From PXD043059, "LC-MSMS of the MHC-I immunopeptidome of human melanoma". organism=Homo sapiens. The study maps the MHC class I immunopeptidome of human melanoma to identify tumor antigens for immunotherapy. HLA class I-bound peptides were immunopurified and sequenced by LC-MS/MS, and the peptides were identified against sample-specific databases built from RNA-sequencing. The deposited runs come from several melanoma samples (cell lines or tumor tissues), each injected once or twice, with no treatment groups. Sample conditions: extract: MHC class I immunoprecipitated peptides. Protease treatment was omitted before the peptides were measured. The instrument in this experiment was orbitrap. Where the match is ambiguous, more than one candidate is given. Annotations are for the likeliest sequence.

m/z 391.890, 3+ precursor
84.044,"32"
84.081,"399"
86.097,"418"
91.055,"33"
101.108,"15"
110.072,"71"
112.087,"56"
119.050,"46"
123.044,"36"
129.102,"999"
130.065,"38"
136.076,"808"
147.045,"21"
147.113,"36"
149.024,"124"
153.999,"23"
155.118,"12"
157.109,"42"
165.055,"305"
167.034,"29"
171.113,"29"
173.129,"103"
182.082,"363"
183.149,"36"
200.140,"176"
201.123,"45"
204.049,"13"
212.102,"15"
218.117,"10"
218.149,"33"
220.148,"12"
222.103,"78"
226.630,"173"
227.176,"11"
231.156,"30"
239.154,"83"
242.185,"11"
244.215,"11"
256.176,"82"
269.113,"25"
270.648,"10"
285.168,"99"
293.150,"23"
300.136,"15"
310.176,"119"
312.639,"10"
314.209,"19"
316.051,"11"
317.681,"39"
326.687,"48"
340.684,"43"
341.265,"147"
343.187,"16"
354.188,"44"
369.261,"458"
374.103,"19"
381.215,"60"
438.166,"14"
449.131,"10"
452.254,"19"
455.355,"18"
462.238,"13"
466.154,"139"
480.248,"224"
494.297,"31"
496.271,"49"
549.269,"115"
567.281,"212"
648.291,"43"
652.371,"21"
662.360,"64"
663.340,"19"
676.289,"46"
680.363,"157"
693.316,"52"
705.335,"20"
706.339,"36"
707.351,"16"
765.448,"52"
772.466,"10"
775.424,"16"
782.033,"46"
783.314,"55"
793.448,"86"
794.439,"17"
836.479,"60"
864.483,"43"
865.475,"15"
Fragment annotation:
182.082	y1
310.176	y2
381.215	y3
494.297	y4
343.187	b2
480.248	b3
567.281	b4
680.363	b5
340.684	b5 2+
793.448	b6
864.483	b7
293.150	y2-NH3
462.238	b3-H2O
549.269	b4-H2O
662.360	b5-H2O
663.340	b5-NH3
452.254	a3
652.371	a5
765.448	a6
314.209	int(SLI)
84.081	imm(K-NH3)
86.097	imm(L/I)
101.108	imm(K)
110.072	imm(H)
112.087	imm(R-NH3)
136.076	imm(Y)
Candidate: RWHSLIAKY [99%]
Intensity explained: 45%
Bonds covered: 7 of 8
Observed mass: 1172.648 Da